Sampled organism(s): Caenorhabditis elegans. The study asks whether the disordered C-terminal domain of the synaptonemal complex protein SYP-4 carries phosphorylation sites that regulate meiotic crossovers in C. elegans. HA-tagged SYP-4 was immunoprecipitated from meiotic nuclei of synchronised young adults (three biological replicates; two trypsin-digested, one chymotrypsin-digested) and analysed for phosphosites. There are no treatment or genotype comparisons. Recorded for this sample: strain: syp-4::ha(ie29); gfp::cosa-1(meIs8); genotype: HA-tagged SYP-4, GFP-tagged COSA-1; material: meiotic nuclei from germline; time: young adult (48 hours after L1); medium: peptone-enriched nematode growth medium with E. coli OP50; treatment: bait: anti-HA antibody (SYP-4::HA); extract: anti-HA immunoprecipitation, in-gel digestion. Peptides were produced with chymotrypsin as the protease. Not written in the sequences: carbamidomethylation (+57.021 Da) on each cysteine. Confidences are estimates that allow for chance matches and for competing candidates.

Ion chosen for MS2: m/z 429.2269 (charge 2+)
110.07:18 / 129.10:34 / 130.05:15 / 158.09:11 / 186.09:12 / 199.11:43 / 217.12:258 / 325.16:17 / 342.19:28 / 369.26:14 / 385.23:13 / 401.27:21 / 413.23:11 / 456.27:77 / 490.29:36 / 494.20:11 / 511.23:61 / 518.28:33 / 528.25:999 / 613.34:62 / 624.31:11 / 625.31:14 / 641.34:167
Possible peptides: {"NARADLPT": "secure"}
Explained intensity: 86%
Cleavages seen: 5 of 7
Measured neutral mass: 856.439 Da
Peptide ends: one end was not made by the enzyme
Stretches of unproven order: N1-A2, P7-T8
Identified fragments:
110.07:18 (unassigned) / 129.10:34 (unassigned) / 130.05:15 (unassigned) / 158.09:11 (a_2+) / 186.09:12 (b_2+) / 199.11:43 (y_2-H2O+) / 217.12:258 (y_2+) / 325.16:17 (b_3-NH3+) / 342.19:28 (b_3+) / 369.26:14 (unassigned) / 385.23:13 (a_4+) / 401.27:21 (unassigned) / 413.23:11 (b_4+) / 456.27:77 (unassigned) / 490.29:36 (unassigned) / 494.20:11 (unassigned) / 511.23:61 (b_5-NH3+) / 518.28:33 (unassigned) / 528.25:999 (b_5+) / 613.34:62 (a_6+) / 624.31:11 (b_6-NH3+) / 625.31:14 (unassigned) / 641.34:167 (b_6+)